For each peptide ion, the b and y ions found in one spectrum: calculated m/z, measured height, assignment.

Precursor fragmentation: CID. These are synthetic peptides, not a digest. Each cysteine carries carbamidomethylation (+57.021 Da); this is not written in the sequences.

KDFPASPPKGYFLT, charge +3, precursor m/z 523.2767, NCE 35
#1 mz:233.150 | i:1 | ion:y2+
#2 mz:244.129 | i:1 | ion:b2+
#3 mz:280.147 | i:1 | ion:b5++
#4 mz:323.663 | i:1 | ion:b6++
#5 mz:364.703 | i:1 | ion:y6++
#6 mz:372.190 | i:1 | ion:b7++
#7 mz:380.218 | i:1 | ion:y3+
#8 mz:391.198 | i:1 | ion:b3+
#9 mz:413.229 | i:1 | ion:y7++
#10 mz:420.716 | i:1 | ion:b8++
#11 mz:461.755 | i:5 | ion:y8++
#12 mz:484.764 | i:1 | ion:b9++
#13 mz:488.250 | i:1 | ion:b4+
#14 mz:505.271 | i:6 | ion:y9++
#15 mz:513.274 | i:1 | ion:b10++
#16 mz:540.790 | i:1 | ion:y10++
#17 mz:543.281 | i:1 | ion:y4+
#18 mz:559.287 | i:2 | ion:b5+
#19 mz:589.316 | i:1 | ion:y11++
#20 mz:594.806 | i:2 | ion:b11++
#21 mz:600.303 | i:1 | ion:y5+
#22 mz:646.320 | i:8 | ion:b6+
#23 mz:668.340 | i:24 | ion:b12++
#24 mz:720.364 | i:1 | ion:y13++
#25 mz:724.882 | i:100 | ion:b13++
#26 mz:728.398 | i:1 | ion:y6+
#27 mz:743.372 | i:1 | ion:b7+
#28 mz:825.451 | i:1 | ion:y7+
#29 mz:840.425 | i:1 | ion:b8+
#30 mz:922.503 | i:1 | ion:y8+
#31 mz:1009.535 | i:1 | ion:y9+
#32 mz:1080.572 | i:1 | ion:y10+

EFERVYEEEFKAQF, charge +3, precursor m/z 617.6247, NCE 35
#1 mz:166.086 | i:1 | ion:y1+
#2 mz:247.142 | i:1 | ion:y4++
#3 mz:277.118 | i:3 | ion:b2+
#4 mz:294.145 | i:2 | ion:y2+
#5 mz:320.676 | i:1 | ion:y5++
#6 mz:331.169 | i:1 | ion:b5++
#7 mz:365.182 | i:2 | ion:y3+
#8 mz:385.198 | i:1 | ion:y6++
#9 mz:406.161 | i:1 | ion:b3+
#10 mz:412.701 | i:2 | ion:b6++
#11 mz:449.719 | i:3 | ion:y7++
#12 mz:477.222 | i:4 | ion:b7++
#13 mz:493.277 | i:10 | ion:y4+
#14 mz:514.240 | i:3 | ion:y8++
#15 mz:541.743 | i:7 | ion:b8++
#16 mz:562.262 | i:4 | ion:b4+
#17 mz:595.772 | i:5 | ion:y9++
#18 mz:606.264 | i:8 | ion:b9++
#19 mz:640.345 | i:36 | ion:y5+
#20 mz:645.306 | i:5 | ion:y10++
#21 mz:661.330 | i:2 | ion:b5+
#22 mz:679.799 | i:3 | ion:b10++
#23 mz:723.357 | i:3 | ion:y11++
#24 mz:743.846 | i:3 | ion:b11++
#25 mz:769.388 | i:15 | ion:y6+
#26 mz:779.365 | i:14 | ion:b12++
#27 mz:787.878 | i:5 | ion:y12++
#28 mz:824.394 | i:3 | ion:b6+
#29 mz:843.394 | i:100 | ion:b13++
#30 mz:861.412 | i:1 | ion:y13++
#31 mz:898.430 | i:11 | ion:y7+
#32 mz:953.436 | i:4 | ion:b7+
#33 mz:1027.473 | i:5 | ion:y8+
#34 mz:1082.479 | i:2 | ion:b8+
#35 mz:1190.536 | i:1 | ion:y9+
#36 mz:1211.521 | i:1 | ion:b9+
#37 mz:1289.605 | i:1 | ion:y10+
#38 mz:1358.590 | i:1 | ion:b10+

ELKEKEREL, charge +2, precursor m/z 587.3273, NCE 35
#1 mz:243.134 | i:5 | ion:b2+
#2 mz:261.145 | i:1 | ion:y2+
#3 mz:371.229 | i:5 | ion:b3+
#4 mz:379.208 | i:1 | ion:b6++
#5 mz:402.217 | i:4 | ion:y6++
#6 mz:417.246 | i:20 | ion:y3+
#7 mz:457.259 | i:8 | ion:b7++
#8 mz:466.264 | i:72 | ion:y7++
#9 mz:500.271 | i:12 | ion:b4+
#10 mz:521.780 | i:62 | ion:b8++
#11 mz:522.806 | i:100 | ion:y8++
#12 mz:546.288 | i:27 | ion:y4+
#13 mz:628.366 | i:3 | ion:b5+
#14 mz:674.383 | i:47 | ion:y5+
#15 mz:757.409 | i:5 | ion:b6+
#16 mz:803.426 | i:47 | ion:y6+
#17 mz:913.510 | i:1 | ion:b7+
#18 mz:931.521 | i:10 | ion:y7+
#19 mz:1042.553 | i:1 | ion:b8+
#20 mz:1044.605 | i:1 | ion:y8+

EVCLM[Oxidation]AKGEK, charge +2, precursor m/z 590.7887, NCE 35
#1 mz:229.118 | i:3 | ion:b2+
#2 mz:276.155 | i:7 | ion:y2+
#3 mz:333.177 | i:38 | ion:y3+
#4 mz:340.176 | i:5 | ion:y6++
#5 mz:389.149 | i:24 | ion:b3+
#6 mz:396.718 | i:4 | ion:y7++
#7 mz:424.704 | i:6 | ion:b7++
#8 mz:453.215 | i:6 | ion:b8++
#9 mz:461.272 | i:19 | ion:y4+
#10 mz:476.733 | i:100 | ion:y8++
#11 mz:502.233 | i:18 | ion:b4+
#12 mz:526.267 | i:96 | ion:y9++
#13 mz:532.309 | i:39 | ion:y5+
#14 mz:649.268 | i:8 | ion:b5+
#15 mz:679.344 | i:49 | ion:y6+
#16 mz:720.305 | i:15 | ion:b6+
#17 mz:792.428 | i:72 | ion:y7+
#18 mz:848.400 | i:6 | ion:b7+
#19 mz:905.422 | i:12 | ion:b8+
#20 mz:952.459 | i:48 | ion:y8+
#21 mz:1034.464 | i:53 | ion:b9+
#22 mz:1051.527 | i:39 | ion:y9+